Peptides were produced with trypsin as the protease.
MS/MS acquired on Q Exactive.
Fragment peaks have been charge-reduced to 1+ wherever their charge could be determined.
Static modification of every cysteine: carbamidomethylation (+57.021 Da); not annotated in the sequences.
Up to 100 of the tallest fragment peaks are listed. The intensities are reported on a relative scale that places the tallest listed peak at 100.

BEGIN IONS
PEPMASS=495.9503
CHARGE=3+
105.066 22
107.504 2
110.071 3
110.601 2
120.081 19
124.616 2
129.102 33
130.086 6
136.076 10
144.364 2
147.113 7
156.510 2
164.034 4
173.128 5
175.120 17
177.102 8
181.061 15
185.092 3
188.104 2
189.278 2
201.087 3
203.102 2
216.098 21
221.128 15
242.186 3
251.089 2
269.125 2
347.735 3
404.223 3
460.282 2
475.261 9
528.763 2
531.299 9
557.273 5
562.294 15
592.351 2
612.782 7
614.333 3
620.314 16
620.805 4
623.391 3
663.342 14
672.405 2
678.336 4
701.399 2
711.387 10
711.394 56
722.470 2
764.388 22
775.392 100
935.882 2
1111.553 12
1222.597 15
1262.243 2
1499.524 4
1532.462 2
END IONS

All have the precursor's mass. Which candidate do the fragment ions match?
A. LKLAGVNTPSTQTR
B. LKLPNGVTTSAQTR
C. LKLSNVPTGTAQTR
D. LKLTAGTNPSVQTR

LKLPNGVTTSAQTR, choice B.

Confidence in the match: confident, 99%
Ions assigned: y7 at 764.388, y1 at 175.120, y5 at 562.294, y6 at 663.342, y4 at 475.261, b2 at 242.186, y3 at 404.223, b6 at 623.391